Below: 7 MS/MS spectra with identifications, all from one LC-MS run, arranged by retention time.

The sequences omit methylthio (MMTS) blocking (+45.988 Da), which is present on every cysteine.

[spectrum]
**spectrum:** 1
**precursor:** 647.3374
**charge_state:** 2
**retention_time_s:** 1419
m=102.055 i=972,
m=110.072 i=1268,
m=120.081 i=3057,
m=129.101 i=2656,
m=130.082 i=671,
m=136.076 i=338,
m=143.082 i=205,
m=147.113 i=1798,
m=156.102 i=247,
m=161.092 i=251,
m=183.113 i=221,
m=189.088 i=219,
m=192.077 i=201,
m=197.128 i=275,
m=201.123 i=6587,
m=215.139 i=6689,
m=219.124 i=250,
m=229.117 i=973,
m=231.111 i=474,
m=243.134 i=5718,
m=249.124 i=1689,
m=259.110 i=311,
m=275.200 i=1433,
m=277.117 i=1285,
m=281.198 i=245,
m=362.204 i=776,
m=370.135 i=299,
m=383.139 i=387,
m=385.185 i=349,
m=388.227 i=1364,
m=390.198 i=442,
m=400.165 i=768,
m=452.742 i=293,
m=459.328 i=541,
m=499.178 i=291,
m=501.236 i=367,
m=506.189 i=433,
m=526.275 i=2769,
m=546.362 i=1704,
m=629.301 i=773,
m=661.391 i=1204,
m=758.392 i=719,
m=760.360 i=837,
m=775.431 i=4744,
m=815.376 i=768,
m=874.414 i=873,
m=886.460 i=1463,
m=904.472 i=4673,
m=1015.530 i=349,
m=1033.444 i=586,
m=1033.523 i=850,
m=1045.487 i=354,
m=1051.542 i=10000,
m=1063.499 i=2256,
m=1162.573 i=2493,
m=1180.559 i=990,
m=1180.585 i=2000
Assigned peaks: 102.055 imm. E | 120.081 imm. F | 129.101 y1-H2O | 147.113 y1 | 215.139 a2 | 243.134 b2 | 249.124 int(EF-CO) | 259.110 int(EF-H2O) | 277.117 int(EF) | 362.204 a3 | 390.198 b3 | 452.742 y8^2 | 459.328 y4 | 501.236 b4-H2O | 506.189 int(FEND) | 526.275 y9^2 | 546.362 y5 | 661.391 y6 | 775.431 y7 | 886.460 y8-H2O | 904.472 y8 | 1033.523 y9-H2O | 1051.542 y9 | 1162.573 y10-H2O | 1180.585 y10
Peptide: LEFENDSALKK
ID confidence: 99%
Close rivals: none
Molecular formula: C57H92N14O20; Share of listed intensity explained: 70%

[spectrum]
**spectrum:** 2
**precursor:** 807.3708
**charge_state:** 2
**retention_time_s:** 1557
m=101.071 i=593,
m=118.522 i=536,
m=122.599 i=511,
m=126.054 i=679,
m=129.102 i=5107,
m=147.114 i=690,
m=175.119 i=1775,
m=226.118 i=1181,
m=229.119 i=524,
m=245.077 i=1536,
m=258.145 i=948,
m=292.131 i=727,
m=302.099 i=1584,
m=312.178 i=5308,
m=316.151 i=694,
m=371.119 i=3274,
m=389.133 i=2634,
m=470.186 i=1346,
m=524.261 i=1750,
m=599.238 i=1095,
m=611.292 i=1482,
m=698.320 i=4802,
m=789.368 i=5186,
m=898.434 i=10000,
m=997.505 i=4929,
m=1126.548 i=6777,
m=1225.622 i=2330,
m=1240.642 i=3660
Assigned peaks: 175.119 y1 | 229.119 int(VE) | 245.077 b2 | 302.099 b3 | 312.178 y2 | 316.151 int(SVE) | 371.119 b4-H2O | 389.133 b4 | 470.186 b5-H2O | 524.261 y4 | 599.238 b6-H2O | 611.292 y5 | 698.320 y6 | 898.434 y8 | 997.505 y9 | 1126.548 y10 | 1225.622 y11
Peptide: DEGSVEVSLSSPDHR
ID confidence: 99%
Close rivals: none
Molecular formula: C65H104N20O28; Share of listed intensity explained: 72%

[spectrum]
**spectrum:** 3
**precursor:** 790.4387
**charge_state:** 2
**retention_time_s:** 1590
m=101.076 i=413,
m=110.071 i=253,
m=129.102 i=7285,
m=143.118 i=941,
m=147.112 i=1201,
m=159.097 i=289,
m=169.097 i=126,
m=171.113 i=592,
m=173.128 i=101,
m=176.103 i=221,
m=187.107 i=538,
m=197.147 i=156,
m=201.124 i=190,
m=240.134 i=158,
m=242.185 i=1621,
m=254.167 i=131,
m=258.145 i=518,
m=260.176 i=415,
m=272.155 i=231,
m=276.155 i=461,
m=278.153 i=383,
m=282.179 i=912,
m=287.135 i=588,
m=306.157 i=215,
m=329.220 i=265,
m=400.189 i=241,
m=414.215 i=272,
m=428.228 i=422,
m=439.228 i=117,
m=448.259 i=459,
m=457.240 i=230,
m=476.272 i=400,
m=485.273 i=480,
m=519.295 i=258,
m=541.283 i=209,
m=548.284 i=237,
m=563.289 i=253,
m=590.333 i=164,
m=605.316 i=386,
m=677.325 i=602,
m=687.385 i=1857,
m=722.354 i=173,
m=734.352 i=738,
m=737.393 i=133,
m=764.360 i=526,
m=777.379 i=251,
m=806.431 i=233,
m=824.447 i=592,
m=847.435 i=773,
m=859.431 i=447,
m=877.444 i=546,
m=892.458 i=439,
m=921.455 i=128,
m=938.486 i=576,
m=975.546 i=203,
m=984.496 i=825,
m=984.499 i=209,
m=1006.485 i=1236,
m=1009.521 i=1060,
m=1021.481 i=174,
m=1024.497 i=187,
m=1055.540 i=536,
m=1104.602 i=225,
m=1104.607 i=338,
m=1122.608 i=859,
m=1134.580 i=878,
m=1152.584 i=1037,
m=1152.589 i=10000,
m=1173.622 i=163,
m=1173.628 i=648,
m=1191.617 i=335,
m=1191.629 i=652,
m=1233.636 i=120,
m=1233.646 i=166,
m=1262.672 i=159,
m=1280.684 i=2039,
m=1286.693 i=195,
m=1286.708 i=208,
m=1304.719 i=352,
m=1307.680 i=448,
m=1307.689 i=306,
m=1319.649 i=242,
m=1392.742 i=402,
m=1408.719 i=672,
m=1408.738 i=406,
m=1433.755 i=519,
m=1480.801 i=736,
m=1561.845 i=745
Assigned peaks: 110.071 imm. H | 129.102 y1-H2O | 147.112 y1 | 169.097 b2-H2O | 173.128 int(SL-CO) | 187.107 b2 | 201.124 int(SL) | 242.185 int(LK) | 258.145 y2-H2O | 276.155 y2 | 282.179 b3-H2O | 306.157 int(PAH) | 329.220 int(SLK) | 476.272 y4 | 548.284 int(PAHIE) | 605.316 y5 | 677.325 int(PAHIEE) | 734.352 y6 | 847.435 y7 | 975.546 b9 | 984.499 y8 | 1055.540 y9 | 1104.607 b10 | 1134.580 y10-H2O | 1152.589 y10 | 1173.628 b11-H2O | 1191.629 b11 | 1262.672 y11-H2O | 1280.684 y11 | 1286.708 b12-H2O | 1304.719 b12 | 1433.755 b13 | 1480.801 y13
Peptide: VSLKPAHIEESLEK
ID confidence: 99%
Close rivals: none
Molecular formula: C70H118N18O23; Share of listed intensity explained: 60%

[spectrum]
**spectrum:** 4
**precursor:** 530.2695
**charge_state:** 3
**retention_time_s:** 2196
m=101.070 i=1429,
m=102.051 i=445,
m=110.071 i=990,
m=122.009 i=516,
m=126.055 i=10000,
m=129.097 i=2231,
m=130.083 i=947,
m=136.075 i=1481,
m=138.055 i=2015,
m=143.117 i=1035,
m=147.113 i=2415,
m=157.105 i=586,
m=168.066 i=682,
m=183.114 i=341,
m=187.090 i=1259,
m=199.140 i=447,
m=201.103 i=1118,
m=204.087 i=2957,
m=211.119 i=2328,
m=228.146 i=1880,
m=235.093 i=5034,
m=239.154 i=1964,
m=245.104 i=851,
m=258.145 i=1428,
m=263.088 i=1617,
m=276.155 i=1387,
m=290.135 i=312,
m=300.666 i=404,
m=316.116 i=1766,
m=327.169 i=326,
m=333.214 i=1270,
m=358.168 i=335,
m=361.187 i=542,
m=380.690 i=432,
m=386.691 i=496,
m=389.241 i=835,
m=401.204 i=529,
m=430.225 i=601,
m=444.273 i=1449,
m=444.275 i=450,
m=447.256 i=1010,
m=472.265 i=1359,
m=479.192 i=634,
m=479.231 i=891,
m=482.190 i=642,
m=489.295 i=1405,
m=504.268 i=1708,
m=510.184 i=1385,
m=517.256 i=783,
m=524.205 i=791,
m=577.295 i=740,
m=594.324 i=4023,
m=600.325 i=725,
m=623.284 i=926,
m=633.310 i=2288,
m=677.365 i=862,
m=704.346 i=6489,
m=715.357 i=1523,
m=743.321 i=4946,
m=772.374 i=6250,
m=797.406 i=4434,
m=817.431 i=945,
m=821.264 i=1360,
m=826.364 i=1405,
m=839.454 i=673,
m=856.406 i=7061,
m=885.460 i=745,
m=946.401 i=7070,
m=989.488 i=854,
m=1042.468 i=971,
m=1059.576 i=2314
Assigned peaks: 101.070 imm. Q | 147.113 y1 | 211.119 b2-NH3 | 228.146 b2 | 258.145 y2-H2O | 276.155 y2 | 300.666 b5^2 | 316.116 int(AED) | 386.691 b7^2 | 389.241 y3 | 444.273 a4 | 472.265 b4 | 504.268 y4 | 600.325 b5 | 633.310 y5 | 704.346 y6 | 715.357 b6 | 772.374 b7 | 817.431 y7 | 885.460 b8 | 989.488 y9
Peptide: ARPFQDGLAEDIEK
ID confidence: 99%
Close rivals: none
Molecular formula: C69H109N19O24; Share of listed intensity explained: 31%

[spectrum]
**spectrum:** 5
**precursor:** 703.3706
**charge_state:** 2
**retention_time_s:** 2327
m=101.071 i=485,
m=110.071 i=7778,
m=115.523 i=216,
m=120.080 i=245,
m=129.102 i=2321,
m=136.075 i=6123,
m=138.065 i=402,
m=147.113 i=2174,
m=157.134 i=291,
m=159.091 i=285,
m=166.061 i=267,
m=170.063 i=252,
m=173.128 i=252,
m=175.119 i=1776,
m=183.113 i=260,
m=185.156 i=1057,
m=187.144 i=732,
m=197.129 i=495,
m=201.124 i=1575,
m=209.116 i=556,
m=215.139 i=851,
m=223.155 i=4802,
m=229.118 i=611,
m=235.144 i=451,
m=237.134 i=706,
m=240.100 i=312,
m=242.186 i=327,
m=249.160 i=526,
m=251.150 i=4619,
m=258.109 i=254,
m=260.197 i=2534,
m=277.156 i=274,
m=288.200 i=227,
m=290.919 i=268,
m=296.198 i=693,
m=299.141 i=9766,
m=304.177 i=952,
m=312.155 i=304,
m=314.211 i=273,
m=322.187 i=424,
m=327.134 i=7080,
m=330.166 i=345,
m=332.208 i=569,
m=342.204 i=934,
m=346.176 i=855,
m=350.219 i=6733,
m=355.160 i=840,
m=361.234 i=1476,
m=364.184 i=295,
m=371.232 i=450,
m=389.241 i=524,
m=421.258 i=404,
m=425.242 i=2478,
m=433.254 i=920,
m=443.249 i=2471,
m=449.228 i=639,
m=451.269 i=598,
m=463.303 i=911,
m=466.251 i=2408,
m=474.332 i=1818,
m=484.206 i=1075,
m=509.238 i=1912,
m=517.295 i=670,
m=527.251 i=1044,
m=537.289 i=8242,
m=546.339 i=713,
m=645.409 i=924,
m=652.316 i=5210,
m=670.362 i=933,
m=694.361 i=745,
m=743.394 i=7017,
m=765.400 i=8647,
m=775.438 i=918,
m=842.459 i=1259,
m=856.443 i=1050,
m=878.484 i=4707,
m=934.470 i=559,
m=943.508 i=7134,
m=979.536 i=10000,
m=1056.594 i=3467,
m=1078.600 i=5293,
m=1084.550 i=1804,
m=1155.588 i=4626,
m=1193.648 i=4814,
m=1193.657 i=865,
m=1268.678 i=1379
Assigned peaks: 110.071 imm. H | 159.091 imm. W | 175.119 y1 | 223.155 a2 | 251.150 b2 | 288.200 y2 | 304.177 b3-H2O | 322.187 b3 | 421.258 b4 | 670.362 y6 | 694.361 p-H2O^2 | 856.443 y7 | 1084.550 y9 | 1155.588 y10 | 1268.678 y11
Peptide: HLAVEWGPNNIR
ID confidence: 98%
Close rivals: none
Molecular formula: C63H96N20O17; Share of listed intensity explained: 18%
Probably mixed in: LVHITVPEQELK/2 at m/z 703.41, with 147.113 y1 | 260.197 y2 | 350.219 b3 | 389.241 y3 | 463.303 b4 | 517.295 y4 | 743.394 y6 | 842.459 y7 | 943.508 y8 | 1056.594 y9 | 1193.648 y10

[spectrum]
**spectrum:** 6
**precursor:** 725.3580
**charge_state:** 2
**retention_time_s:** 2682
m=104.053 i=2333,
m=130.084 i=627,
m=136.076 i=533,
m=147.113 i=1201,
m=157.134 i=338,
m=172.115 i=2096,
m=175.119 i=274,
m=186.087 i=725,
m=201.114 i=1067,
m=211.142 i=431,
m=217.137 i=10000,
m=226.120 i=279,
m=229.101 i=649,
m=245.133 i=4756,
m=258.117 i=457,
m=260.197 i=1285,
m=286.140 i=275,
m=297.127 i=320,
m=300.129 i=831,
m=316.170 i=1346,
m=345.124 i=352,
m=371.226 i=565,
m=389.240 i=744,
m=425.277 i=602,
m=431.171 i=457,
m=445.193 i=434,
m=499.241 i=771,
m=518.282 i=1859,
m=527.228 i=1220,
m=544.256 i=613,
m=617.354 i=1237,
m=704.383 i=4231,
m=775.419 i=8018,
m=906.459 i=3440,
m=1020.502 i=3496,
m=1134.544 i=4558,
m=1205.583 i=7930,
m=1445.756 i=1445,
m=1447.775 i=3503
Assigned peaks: 104.053 imm. M | 147.113 y1 | 186.087 int(AN) | 217.137 a2 | 245.133 b2 | 260.197 y2 | 300.129 int(ANN) | 316.170 b3 | 371.226 y3-H2O | 389.240 y3 | 431.171 int(ANNM) | 445.193 int(SVEE) | 518.282 y4 | 527.228 b5-NH3 | 544.256 b5 | 617.354 y5 | 704.383 y6 | 775.419 y7 | 906.459 y8 | 1020.502 y9 | 1134.544 y10 | 1205.583 y11
Peptide: MLANNMASVEELK
ID confidence: 99%
Close rivals: none
Molecular formula: C60H104N16O21S2; Share of listed intensity explained: 81%

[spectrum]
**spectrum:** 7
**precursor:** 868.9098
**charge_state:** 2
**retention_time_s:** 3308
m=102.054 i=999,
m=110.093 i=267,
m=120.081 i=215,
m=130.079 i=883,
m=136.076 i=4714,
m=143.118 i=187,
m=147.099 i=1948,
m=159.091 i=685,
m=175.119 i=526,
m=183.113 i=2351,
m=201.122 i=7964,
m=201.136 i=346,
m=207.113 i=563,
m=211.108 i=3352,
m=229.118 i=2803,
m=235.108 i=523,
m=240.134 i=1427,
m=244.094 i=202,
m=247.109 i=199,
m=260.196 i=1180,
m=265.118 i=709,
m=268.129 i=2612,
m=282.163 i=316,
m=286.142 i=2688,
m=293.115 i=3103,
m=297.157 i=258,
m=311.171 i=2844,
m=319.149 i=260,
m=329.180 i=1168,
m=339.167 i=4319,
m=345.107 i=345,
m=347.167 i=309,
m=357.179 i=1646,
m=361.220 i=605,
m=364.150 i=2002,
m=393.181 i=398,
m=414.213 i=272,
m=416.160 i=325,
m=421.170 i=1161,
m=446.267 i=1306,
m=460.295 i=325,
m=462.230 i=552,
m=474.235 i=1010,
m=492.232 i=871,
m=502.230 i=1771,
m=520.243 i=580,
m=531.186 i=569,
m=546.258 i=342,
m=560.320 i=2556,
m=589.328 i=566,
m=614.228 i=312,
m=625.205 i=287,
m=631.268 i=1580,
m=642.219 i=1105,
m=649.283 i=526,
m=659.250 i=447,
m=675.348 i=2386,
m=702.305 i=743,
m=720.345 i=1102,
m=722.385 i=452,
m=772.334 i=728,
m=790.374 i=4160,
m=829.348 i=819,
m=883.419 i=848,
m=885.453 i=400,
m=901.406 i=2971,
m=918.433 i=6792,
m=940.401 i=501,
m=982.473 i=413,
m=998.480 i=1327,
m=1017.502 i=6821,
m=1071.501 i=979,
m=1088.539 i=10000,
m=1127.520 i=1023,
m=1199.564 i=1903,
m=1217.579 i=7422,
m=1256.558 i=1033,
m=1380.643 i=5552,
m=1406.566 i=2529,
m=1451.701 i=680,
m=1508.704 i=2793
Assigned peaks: 102.054 a1 | 136.076 imm. Y | 159.091 imm. W | 201.122 a2 | 207.113 int(AY-CO) | 211.108 b2-H2O | 229.118 b2 | 235.108 int(AY) | 244.094 int(QD) | 260.196 y2 | 265.118 int(YE-CO) | 268.129 b3-H2O | 286.142 b3 | 293.115 int(YE) | 329.180 a4 | 339.167 b4-H2O | 345.107 int(DDN) | 357.179 b4 | 364.150 int(AYE) | 414.213 int(NWL) | 416.160 int(DNW) | 421.170 int(GAYE) | 502.230 b5-H2O | 520.243 b5 | 531.186 int(DDNW) | 560.320 y4 | 631.268 b6-H2O | 649.283 b6 | 675.348 y5 | 702.305 b7-H2O | 790.374 y6 | 901.406 y7-NH3 | 918.433 y7 | 1017.502 y8 | 1088.539 y9 | 1199.564 y10-H2O | 1217.579 y10 | 1380.643 y11 | 1508.704 y13
Peptide: EVGAYEAVQDDNWLK
ID confidence: 99%
Close rivals: none
Molecular formula: C77H113N19O27; Share of listed intensity explained: 75%

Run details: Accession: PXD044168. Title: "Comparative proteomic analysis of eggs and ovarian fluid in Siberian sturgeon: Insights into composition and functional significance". Organism of origin: Acipenser baerii. The digestion used trypsin. Instrument = Orbitrap Exploris 480.